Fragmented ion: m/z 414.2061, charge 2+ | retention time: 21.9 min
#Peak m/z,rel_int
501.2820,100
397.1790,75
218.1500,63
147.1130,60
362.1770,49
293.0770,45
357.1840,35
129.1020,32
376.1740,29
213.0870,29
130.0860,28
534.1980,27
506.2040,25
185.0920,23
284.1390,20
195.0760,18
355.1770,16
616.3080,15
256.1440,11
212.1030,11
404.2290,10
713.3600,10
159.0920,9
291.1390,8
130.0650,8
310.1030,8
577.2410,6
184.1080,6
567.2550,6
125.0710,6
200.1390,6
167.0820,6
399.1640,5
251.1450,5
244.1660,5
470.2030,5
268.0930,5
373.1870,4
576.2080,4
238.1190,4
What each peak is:
147.11 y1 +K
218.15 y2 +A
404.23 y3 +W
501.28 y4 +P
251.15 y4²⁺
616.31 y5 +D
713.36 y6 +P
357.18 y6²⁺
212.10 b2 +NP
129.10 y1-H2O
130.09 y1-NH3
200.14 y2-H2O
195.08 b2-NH3
310.10 b3-NH3
184.11 a2
185.09 PD-CO internal
213.09 PD internal
256.14 PW-CO internal
284.14 PW internal
355.18 PWA internal
399.16 DPW internal
470.20 DPWA internal
567.26 PDPWA internal
159.09 Imm-W
Potential peptides:
  NPDPWAK [0.99]
Theoretical neutral mass: 826.3974 Da

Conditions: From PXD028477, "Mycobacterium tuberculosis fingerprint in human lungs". Species in the dataset: Homo sapiens and Mycobacterium tuberculosis H37Rv. EBC lyophilised; 35 µg protein in 5% SDS, TCEP/chloroacetamide, S-Trap trypsin digestion; nanoLC C18 50 cm, 60 min gradient, Q Exactive HF-X DDA top12 HCD; Mascot search against human and M. tuberculosis H37Rv. Sample conditions: material: exhaled breath condensate; extract: total protein, trypsin digest. For digestion, trypsin was used. Acquired on Q Exactive HF-X.